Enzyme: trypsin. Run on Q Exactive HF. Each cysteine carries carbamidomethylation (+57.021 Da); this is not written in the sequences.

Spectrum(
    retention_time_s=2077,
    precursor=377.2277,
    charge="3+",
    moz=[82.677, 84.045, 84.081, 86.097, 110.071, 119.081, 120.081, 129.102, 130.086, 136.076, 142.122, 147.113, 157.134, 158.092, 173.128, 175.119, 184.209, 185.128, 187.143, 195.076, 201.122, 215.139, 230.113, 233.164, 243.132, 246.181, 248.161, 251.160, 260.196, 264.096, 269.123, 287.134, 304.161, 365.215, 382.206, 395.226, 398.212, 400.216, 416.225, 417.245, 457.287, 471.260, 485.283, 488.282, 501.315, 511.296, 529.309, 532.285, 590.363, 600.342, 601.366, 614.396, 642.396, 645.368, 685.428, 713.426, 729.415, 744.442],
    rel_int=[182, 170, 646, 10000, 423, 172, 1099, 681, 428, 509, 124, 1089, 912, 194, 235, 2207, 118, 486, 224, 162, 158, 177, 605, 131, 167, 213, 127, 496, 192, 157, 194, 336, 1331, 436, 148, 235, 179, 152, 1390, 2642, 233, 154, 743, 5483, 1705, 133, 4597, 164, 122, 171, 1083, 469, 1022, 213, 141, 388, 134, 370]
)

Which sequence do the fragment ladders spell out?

A precursor at m/z 377.2277 with charge 3+ means a neutral mass of 1128.661 Da.

y series, reading in from the C-terminus, initial value water plus a proton (19.018):
y1 175.119: +156.101 = R
y2 304.161: +129.042 = E
y3 417.245: +113.084 = L/I
y4 488.282: +71.037 = A
y5 601.366: +113.084 = L/I
Going from the last y ion to the whole peptide (MH+): 528.30 = residues not identified by this step

From a start of one proton (1.007), the b ions read from the N-terminal end:
b(n) 416.225: +415.218 = residues not identified by this step
b(n) 529.309: +113.084 = L/I
b(n) 642.396: +113.087 = L/I
b(n) 713.426: +71.030 = A
What is left from the last b ion to MH+ less water: 398.23 = residues not identified by this step

Combined: <415.218>LLALER. These steps give only the mass of each gap. Each L may be isoleucine.

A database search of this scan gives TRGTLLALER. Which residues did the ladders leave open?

415.218 = TRGT (calculated 415.218)
Total: 1128.662 Da calculated, 1128.661 Da from the precursor.

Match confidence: 0.99
Peak assignments: 84.045 immonium E-H2O, 86.097 immonium L/I, 157.134 LA-CO internal, 158.092 b_3++, 175.119 y_1, 185.128 LA internal, 187.143 TL-CO internal, 215.139 TL internal, 243.132 LE internal, 287.134 y_2-NH3, 304.161 y_2, 398.212 b_4-H2O, 400.216 y_3-NH3, 416.225 b_4, 417.245 y_3, 471.260 y_4-NH3, 488.282 y_4, 501.315 a_5, 511.296 b_5-H2O, 529.309 b_5, 601.366 y_5, 614.396 a_6, 642.396 b_6, 713.426 b_7